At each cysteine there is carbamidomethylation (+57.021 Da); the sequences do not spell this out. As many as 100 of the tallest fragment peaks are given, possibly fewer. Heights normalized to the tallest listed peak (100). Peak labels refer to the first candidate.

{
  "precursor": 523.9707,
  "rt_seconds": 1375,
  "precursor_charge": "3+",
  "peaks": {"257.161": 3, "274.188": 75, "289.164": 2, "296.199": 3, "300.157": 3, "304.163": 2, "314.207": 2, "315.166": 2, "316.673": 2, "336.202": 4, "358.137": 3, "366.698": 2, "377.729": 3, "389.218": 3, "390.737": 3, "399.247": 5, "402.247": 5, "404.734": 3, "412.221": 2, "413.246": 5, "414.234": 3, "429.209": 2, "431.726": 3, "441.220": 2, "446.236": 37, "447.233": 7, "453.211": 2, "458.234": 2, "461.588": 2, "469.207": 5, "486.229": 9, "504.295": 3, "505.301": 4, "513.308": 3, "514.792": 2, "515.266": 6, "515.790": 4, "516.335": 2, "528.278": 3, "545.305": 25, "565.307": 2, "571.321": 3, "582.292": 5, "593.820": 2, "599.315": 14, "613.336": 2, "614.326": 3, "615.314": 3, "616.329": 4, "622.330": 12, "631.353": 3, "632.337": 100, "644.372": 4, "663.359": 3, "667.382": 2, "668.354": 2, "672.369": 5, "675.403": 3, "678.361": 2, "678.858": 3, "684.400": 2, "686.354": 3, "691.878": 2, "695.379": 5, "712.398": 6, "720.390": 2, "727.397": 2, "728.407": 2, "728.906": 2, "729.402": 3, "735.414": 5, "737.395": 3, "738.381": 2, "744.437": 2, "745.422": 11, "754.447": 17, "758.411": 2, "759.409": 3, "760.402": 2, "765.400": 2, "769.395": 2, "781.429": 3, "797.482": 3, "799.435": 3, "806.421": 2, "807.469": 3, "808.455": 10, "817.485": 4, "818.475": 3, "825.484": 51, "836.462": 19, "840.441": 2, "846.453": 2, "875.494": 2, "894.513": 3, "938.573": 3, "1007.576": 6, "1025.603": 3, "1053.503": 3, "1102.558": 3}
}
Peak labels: [(632.337, "y6"), (274.188, "y2"), (825.484, "b8"), (446.236, "y4"), (545.305, "y5"), (754.447, "b7"), (745.422, "y7"), (808.455, "b8-NH3"), (672.369, "y13++"), (413.246, "b8++"), (358.137, "internal GDNA"), (528.278, "y5-NH3"), (377.729, "b7++"), (729.402, "y14++ 13C"), (1025.603, "b10"), (1102.558, "y11"), (614.326, "y6-H2O"), (938.573, "b9"), (389.218, "y3"), (513.308, "b10++"), (404.734, "b8-NH3++"), (615.314, "y6-NH3"), (257.161, "y2-NH3"), (663.359, "y13-H2O++"), (807.469, "b8-H2O"), (414.234, "internal LKGD"), (504.295, "b10-H2O++"), (799.435, "y8-NH3"), (720.390, "y14-NH3++"), (316.673, "y6++"), (728.906, "y14++"), (429.209, "y4-NH3")]
First choice: ILLKGDNALSVGDVR, almost certain
Chemical formula: C68H120N20O22; Monoisotopic mass: 1568.8886 Da; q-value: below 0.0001; Organism: Myxococcus xanthus; Neutral mass: 1568.890 Da
Probable second peptide in the scan: KGEPPLDADEILNR (3+), giving y2 289.164, b3 315.166, y3 402.247, b4 412.221, y5 644.372

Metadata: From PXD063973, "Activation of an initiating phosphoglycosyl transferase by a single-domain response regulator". The origin of the sample is Myxococcus xanthus DK 1622. Recorded for this sample: strain: DK1622 background; material: cells. The proteins underwent trypsin digestion. The measurements used Orbitrap Exploris 480 as the mass spectrometer and HCD for fragmentation.